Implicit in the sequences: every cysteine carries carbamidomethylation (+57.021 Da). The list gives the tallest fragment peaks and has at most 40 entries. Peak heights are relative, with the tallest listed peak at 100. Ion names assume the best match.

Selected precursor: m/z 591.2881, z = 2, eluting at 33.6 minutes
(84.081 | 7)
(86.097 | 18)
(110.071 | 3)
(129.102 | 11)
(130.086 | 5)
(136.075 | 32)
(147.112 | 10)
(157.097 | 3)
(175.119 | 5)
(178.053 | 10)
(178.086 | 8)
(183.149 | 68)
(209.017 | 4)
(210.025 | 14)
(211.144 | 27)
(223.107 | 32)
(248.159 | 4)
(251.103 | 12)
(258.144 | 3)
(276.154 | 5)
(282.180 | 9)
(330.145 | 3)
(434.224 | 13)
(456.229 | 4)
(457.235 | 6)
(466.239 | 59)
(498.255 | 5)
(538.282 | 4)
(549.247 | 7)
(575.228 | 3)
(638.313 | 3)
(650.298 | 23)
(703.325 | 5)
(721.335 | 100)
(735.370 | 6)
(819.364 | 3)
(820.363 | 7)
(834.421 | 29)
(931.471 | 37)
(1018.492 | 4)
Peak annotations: 84.081 is Imm-K-NH3; 86.097 is Imm-L/I; 129.102 is y1-H2O; 130.086 is y1-NH3; 136.075 is Imm-Y; 147.112 is y1; 183.149 is int(PI-CO); 211.144 is int(PI); 223.107 is a2; 251.103 is b2; 258.144 is y2-H2O; 276.154 is y2; 282.180 is int(PIA); 330.145 is b3-H2O; 434.224 is y4; 457.235 is y9-H2O++; 466.239 is y9++; 498.255 is int(PIATD); 549.247 is y5; 650.298 is y6; 703.325 is y7-H2O; 721.335 is y7; 834.421 is y8; 931.471 is y9
Suggested sequence: YSPIATDSAEK (99%)
Modifications: none; Elemental formula: C51H80N12O20; Calculated monoisotopic mass: 1180.5612 Da; Matched intensity: 86%; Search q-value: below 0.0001; Protein's organism: Amycolatopsis mediterranei; Residues the ladder does not order: Y1-S2, S8-A9

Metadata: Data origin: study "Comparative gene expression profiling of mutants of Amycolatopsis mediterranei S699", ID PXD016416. Species of origin: Amycolatopsis mediterranei S699. Proteome profiling compares wild type Amycolatopsis mediterranei S699 with the mutant DCO#34, which produces 24-desmethylrifamycin B, at 42 h and 96 h of growth to study how rifamycin and its analog are made. A strain that does not produce the analog serves as negative control. Conditions of this sample: material: cells. The digest was prepared with trypsin. Spectra were acquired on Q Exactive.